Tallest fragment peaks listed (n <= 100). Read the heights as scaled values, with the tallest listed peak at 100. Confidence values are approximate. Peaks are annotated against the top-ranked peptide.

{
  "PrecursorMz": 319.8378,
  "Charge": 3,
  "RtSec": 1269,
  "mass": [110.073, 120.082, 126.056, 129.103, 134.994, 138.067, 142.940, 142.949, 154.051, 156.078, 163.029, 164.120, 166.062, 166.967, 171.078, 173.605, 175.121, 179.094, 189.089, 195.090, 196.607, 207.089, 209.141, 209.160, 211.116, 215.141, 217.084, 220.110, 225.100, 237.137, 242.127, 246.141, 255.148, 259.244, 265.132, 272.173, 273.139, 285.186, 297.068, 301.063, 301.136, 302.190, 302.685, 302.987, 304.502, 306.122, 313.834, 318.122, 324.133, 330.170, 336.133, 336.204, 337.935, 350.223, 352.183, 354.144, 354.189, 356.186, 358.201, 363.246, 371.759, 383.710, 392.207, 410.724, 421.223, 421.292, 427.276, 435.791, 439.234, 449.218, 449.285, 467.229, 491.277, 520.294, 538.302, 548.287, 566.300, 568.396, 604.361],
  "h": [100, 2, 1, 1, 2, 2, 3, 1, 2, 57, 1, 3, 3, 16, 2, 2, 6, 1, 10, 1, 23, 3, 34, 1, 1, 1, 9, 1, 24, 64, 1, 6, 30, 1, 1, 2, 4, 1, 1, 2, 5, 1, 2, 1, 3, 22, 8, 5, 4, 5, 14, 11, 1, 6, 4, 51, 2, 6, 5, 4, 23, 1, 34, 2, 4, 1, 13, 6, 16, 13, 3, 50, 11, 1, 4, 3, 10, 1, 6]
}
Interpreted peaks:
* 156.078 = y1 +H
* 255.148 = y2 +V
* 392.207 = y3 +H
* 196.607 = y3^2
* 491.277 = y4 +V
* 246.141 = y4^2
* 604.361 = y5 +L
* 302.685 = y5^2
* 410.724 = y7^2 +SE
* 225.100 = b2 +HS
* 354.144 = b3 +E
* 467.229 = b4 +L
* 566.300 = b5 +V
* 352.183 = b6^2 +H
* 138.067 = y1-18
* 237.137 = y2-18
* 358.201 = y6-18^2
* 207.089 = b2-18
* 336.133 = b3-18
* 449.218 = b4-18
* 548.287 = b5-18
* 439.234 = a4
* 538.302 = a5
* 313.834 = precursor-18^3
* 189.089 = int(SE-28)
* 217.084 = int(SE)
* 330.170 = int(SEL)
* 336.204 = int(VHV)
* 350.223 = int(LVH)
* 110.073 = imm(H)
Sequence: HSELVHVH - confident
Modifications: none | Elemental formula: C42H64N14O12 | Mass error: +9.1 ppm | Protein match: Huntingtin-interacting protein 1-related protein (HIP1R, O75146) | Species: Homo sapiens | Residues whose order the peaks leave open: none

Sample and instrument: The sample derives from Homo sapiens. Peptides were fragmented with HCD.